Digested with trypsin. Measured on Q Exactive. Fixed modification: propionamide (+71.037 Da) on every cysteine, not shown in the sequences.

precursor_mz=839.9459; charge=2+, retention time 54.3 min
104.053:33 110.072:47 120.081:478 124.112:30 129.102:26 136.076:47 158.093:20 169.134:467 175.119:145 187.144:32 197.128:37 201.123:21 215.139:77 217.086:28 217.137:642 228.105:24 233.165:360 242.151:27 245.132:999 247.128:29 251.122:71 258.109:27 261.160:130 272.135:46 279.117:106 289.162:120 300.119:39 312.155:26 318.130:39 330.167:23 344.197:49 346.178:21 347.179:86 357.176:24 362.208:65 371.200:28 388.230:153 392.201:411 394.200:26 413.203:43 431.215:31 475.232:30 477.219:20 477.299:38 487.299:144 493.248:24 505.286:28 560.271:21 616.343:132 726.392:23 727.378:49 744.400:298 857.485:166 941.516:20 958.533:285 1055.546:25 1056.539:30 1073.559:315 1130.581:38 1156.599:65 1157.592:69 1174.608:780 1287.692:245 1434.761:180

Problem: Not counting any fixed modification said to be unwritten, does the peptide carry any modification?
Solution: Nope.

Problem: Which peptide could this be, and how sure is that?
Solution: LMFITDTIQEVVNR
Confidence in the match: 99%

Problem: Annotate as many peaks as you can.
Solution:
- b2, 245.132
- y10, 1174.608
- a2, 217.137
- imm(F), 120.081
- b3, 392.201
- int. FI-CO, 233.165
- y9, 1073.559
- y6, 744.400
- y8, 958.533
- y11, 1287.692
- y12, 1434.761
- y7, 857.485
- y3, 388.230
- y1, 175.119
- y4, 487.299
- y5, 616.343
- int. FI, 261.160
- y2, 289.162
- int. MF, 279.117
- int. IT, 215.139
- int. MF-CO, 251.122
- y10-NH3, 1157.592
- y10-H2O, 1156.599
- int. FIT, 362.208
- int. FIT-H2O, 344.197
- y6-NH3, 727.378
- y2-NH3, 272.135
- int. TDT-H2O, 300.119
- int. TDT, 318.130
- int. IT-H2O, 197.128
- imm(M), 104.053
- int. IT-CO, 187.144
- int. ITDT, 431.215
- y9-NH3, 1056.539
- y3-NH3, 371.200
- b4, 505.286
- int. IQ, 242.151
- int. QE, 258.109
- int. ITD-H2O, 312.155
- y9-H2O, 1055.546
- int. QEV, 357.176
- int. MFIT, 493.248
- int. ITD, 330.167
- y6-H2O, 726.392
- y1-NH3, 158.093

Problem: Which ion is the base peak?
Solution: The signal at m/z 245.132 corresponds to b2, namely the first 2 residues (LM), charge 1+.

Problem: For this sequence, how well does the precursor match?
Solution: m/z (calc) = 839.9453; error = +0.7 ppm.

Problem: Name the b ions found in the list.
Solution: b2, b3 and b4.

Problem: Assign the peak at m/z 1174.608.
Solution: m/z 1174.608 is assigned as y10, that is, the last 10 residues (TDTIQEVVNR), charge 1+.